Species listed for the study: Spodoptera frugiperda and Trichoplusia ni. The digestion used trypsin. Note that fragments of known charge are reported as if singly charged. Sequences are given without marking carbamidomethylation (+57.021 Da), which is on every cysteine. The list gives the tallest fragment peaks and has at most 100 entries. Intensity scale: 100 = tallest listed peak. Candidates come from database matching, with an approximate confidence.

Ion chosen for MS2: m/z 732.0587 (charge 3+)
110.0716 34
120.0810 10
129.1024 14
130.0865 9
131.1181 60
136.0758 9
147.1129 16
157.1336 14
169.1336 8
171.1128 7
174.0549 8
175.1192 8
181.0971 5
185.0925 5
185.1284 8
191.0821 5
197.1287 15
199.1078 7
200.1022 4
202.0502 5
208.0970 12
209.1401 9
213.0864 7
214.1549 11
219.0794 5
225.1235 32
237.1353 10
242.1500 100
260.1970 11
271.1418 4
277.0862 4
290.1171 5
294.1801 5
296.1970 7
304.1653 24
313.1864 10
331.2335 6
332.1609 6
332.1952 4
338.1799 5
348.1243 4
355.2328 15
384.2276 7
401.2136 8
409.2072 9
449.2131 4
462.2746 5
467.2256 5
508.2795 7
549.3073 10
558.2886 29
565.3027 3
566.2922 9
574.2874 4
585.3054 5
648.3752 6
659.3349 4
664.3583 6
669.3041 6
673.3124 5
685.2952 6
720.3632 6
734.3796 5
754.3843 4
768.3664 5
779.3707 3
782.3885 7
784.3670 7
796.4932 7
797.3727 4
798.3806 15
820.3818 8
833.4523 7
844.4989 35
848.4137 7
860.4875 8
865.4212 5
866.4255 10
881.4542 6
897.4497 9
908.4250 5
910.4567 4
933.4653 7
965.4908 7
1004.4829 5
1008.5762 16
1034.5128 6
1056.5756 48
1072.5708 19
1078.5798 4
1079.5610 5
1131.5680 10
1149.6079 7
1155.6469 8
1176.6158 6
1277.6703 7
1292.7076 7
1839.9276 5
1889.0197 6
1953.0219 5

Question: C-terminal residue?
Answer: Lysine, K.

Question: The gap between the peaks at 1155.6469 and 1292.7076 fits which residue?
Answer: Taking the difference yields 137.0607, in agreement with histidine (H), residue mass 137.0589.

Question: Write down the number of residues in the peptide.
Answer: A total of 20 residues.

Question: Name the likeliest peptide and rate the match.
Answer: LQLAM(ox)ESIHVPDPVVSMAIK, 99%

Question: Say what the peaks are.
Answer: imm H = 110.07, y1-H2O = 129.10, y1-NH3 = 130.09, y1 = 147.11, a2 = 214.15, b2-NH3 = 225.12, b2 = 242.15, y2 = 260.20, int. SMA = 290.12, int. PVV = 296.20, int. QLA = 313.19, y3 = 331.23, int. SIH = 338.18, int. AM(ox)E = 348.12, b3 = 355.23, int. VPDP = 409.21, int. HVPD = 449.21, y4 = 462.27, int. ESIH = 467.23, int. PDPVV = 508.28, y5 = 549.31, int. PVVSMA = 585.31, y6 = 648.38, y8 = 844.50, y10 = 1056.58, y11 = 1155.65, y12 = 1292.71, y17 = 1839.93, y18-CH4SO = 1889.02, y18 = 1953.02

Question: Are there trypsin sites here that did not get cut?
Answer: No missed cleavages.